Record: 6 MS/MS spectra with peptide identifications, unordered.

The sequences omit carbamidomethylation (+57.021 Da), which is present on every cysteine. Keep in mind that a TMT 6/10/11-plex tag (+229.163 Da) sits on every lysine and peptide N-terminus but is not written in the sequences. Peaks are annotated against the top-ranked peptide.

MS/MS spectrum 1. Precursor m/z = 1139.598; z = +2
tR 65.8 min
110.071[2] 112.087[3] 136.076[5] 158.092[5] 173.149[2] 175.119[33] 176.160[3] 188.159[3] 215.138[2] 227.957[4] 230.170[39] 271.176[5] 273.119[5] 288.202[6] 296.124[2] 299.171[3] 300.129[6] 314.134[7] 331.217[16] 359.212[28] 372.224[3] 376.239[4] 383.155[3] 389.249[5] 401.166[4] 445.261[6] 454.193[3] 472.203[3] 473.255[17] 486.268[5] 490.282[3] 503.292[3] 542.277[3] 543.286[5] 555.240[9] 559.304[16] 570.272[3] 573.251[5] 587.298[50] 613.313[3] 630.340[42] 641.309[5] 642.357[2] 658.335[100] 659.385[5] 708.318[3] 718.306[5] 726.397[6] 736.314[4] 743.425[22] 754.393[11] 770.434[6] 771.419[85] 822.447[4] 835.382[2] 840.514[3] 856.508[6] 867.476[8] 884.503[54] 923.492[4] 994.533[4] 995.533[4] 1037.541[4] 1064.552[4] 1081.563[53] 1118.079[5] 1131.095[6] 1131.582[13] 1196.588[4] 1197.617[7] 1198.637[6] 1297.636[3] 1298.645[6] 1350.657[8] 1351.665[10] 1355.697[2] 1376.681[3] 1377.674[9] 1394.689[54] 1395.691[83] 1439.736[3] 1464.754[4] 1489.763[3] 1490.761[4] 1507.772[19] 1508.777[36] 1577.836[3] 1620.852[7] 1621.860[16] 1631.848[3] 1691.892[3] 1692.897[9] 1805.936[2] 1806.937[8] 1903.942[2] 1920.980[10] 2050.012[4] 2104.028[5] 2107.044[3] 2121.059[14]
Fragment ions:
y1 +R	175.119
y2 +L	288.202
y3 +T	389.249
y4 +N	503.292
y6 +VG	659.385
y7 +Y	822.447
y8 +T	923.492
y9 +A	994.533
y10 +S	1081.563
y11 +D	1196.588
y12 +T	1297.636
y13 +P	1394.689
y14 +L	1507.772
y14(2+)	754.393
y15 +I	1620.852
y16 +A	1691.892
y17 +N	1805.936
b1 +E	359.212
b2 +N	473.255
b3 +N	587.298
b4 +A	658.335
b5 +I	771.419
b6 +L	884.503
b11	1355.697
y1-NH3	158.092
y2-NH3	271.176
y3-NH3	372.224
y4-NH3	486.268
y5-NH3	543.286
y6-NH3	642.357
y13-H2O	1376.681
y13-NH3	1377.674
y14-H2O	1489.763
b3-NH3	570.272
b4-NH3	641.309
b6-NH3	867.476
a1	331.217
a2	445.261
a3	559.304
a4	630.340
a5	743.425
a6	856.508
internal-TL	215.138
internal-GNT	273.119
internal-PTD-H2O	296.124
internal-NAI	299.171
internal-NNA	300.129
internal-PTD	314.134
internal-PTDS	401.166
internal-PTDSA	472.203
internal-PTDSAT	573.251
immonium R-NH3	112.087
immonium Y	136.076
tag ion	230.170
y9 M+1	995.533
y13 M+1	1395.691
y14-H2O M+1	1490.761
Peptide: ENNAILPTDSATYVGNTLR, probability 0.99
Residues whose order the peaks leave open: V14-G15

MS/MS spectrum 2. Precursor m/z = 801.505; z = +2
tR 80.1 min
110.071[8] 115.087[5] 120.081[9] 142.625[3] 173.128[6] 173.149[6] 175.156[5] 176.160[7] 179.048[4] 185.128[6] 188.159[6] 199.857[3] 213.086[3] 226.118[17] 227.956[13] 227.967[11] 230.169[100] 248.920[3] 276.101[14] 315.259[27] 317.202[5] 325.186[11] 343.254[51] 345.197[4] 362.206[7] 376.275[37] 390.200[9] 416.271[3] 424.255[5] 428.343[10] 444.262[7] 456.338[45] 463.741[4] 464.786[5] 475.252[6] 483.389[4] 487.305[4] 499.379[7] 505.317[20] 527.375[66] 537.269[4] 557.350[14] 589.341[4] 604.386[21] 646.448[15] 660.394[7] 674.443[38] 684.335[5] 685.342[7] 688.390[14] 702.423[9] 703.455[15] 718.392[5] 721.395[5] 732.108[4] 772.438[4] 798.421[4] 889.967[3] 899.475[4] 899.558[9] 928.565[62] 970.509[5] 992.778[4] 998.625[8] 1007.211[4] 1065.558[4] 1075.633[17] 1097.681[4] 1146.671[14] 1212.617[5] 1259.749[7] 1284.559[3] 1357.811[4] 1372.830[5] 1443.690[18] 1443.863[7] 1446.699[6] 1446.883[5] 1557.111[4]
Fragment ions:
y1 +K	376.275
y2 +E	505.317
y3 +V	604.386
y4 +V	703.455
y6 +PQ	928.565
y6(2+)	464.786
y7 +F	1075.633
y8 +A	1146.671
y9 +I	1259.749
b1 +L	343.254
b2 +I	456.338
b3 +A	527.375
b4 +F	674.443
b6 +PQ	899.558
b7 +V	998.625
b8 +V	1097.681
y2-H2O	487.305
a1	315.259
a2	428.343
a3	499.379
a4	646.448
internal-IA	185.128
internal-PQ	226.118
internal-PQV	325.186
internal-PQVV	424.255
immonium F	120.081
tag ion	230.169
Peptide: LIAFPQVVEK, probability 0.99
Residues whose order the peaks leave open: P5-Q6

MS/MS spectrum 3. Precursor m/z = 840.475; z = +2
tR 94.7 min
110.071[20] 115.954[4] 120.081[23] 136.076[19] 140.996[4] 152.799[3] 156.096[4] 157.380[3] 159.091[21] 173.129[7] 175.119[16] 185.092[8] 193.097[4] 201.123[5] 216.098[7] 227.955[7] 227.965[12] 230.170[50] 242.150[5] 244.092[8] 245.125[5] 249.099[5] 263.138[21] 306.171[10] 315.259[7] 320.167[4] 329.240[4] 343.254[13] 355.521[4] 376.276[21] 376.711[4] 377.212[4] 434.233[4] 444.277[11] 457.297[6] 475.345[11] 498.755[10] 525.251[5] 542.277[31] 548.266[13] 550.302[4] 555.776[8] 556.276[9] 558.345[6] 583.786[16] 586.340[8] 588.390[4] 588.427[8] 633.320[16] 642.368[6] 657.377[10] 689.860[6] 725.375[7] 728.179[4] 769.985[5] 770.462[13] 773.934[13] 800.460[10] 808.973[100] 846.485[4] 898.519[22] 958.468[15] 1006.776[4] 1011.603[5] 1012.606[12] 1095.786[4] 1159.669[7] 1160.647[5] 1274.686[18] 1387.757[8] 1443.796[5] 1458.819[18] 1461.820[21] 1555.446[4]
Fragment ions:
y1 +R	175.119
b1 +L	343.254
b2 +N	457.297
b3 +E	586.340
b4 +A	657.377
b5 +L	770.462
b6 +Q	898.519
b7 +L	1011.603
y2-NH3	245.125
y7-CH4SO	846.485
a1	315.259
a3	558.345
immonium F	120.081
tag ion	230.170
Peptide: LNEALQLFM(ox)LSR, probability 0.99
Residues whose order the peaks leave open: F8-S11

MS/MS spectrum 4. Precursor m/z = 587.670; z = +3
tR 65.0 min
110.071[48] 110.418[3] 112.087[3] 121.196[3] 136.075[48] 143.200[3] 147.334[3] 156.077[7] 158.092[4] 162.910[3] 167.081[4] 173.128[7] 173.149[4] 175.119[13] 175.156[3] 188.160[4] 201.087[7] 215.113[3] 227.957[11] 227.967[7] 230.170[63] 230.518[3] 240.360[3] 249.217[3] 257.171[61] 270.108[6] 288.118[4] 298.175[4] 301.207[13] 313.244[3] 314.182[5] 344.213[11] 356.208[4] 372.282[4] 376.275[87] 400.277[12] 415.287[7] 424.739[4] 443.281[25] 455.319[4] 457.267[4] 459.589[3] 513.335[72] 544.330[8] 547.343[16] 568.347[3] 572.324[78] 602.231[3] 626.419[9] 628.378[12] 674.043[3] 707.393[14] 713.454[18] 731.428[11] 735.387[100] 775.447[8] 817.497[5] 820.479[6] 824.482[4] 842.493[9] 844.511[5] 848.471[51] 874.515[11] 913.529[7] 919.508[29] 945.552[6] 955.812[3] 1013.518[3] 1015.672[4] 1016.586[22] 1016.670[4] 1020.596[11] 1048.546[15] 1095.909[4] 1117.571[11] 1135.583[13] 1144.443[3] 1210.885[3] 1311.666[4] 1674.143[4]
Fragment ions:
y1 +K	376.275
y2 +H	513.335
y2(2+)	257.171
y3 +I	626.419
y4 +S	713.454
y5 +E	842.493
y6 +A	913.529
y6(2+)	457.267
b1 +N	344.213
b2 +V	443.281
b3 +E	572.324
b4 +Y	735.387
b5 +L	848.471
b6 +A	919.508
b7 +E	1048.546
b8 +S	1135.583
y5-H2O	824.482
b8-H2O	1117.571
a2	415.287
a3	544.330
a4	707.393
a5	820.479
internal-AE	201.087
internal-AES-H2O	270.108
internal-AES	288.118
immonium H	110.071
immonium Y	136.075
tag ion	230.170
Peptide: NVEYLAESIHK, probability 0.99
Residues whose order the peaks leave open: none

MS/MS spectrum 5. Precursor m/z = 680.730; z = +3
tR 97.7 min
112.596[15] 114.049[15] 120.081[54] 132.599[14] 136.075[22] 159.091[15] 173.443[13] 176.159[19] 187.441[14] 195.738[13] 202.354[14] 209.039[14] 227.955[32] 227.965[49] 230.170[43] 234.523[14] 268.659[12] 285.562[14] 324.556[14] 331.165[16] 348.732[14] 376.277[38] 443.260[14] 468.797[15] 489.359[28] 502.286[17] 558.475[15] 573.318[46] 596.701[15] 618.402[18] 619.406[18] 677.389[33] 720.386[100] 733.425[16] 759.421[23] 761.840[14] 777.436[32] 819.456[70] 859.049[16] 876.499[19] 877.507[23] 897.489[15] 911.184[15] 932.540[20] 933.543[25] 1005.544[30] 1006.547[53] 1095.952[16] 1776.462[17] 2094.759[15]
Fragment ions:
y1 +K	376.277
y2 +I	489.359
y3 +E	618.402
y4 +D	733.425
y14(2+)	877.507
b4	502.286
b5 +A	573.318
b6 +F	720.386
b7 +V	819.456
b8 +L	932.540
immonium F	120.081
immonium Y	136.075
tag ion	230.170
Peptide: GTGGAFVLVLYDEIK, probability 0.99
Residues whose order the peaks leave open: T2-G4, V9-Y11

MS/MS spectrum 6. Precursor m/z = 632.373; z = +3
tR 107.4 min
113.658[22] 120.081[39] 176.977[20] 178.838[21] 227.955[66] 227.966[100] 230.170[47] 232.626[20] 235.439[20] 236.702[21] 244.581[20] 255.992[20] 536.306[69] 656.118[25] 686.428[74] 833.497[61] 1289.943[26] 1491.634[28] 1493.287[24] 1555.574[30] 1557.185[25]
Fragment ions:
y2 +CK	536.306
b4	686.428
b5 +F	833.497
immonium F	120.081
tag ion	230.170
Peptide: TLIEFIAQTICK, probability 0.90
Residues whose order the peaks leave open: T1-E4, I6-I10, C11-K12

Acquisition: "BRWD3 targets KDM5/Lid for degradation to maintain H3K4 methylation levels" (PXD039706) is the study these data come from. Taxon: Drosophila melanogaster. The study asks how the Cul4-DDB1 substrate receptor BRWD3 controls H3K4 methylation in Drosophila. Anti-HA immunoprecipitates from embryos expressing BRWD3-HA and from Oregon-R control embryos (three biological replicates each) were TMT-labelled, pooled and analysed together to find BRWD3 interactors. The sample: material: embryos; time: 18-24 h after egg laying; extract: anti-HA immunoprecipitation; mixed conditions: BRWD3-HA IP and Oregon-R control IP, 3 replicates each. Proteins were subjected to digestion with trypsin. Spectra from Orbitrap Fusion, fragmentation method HCD.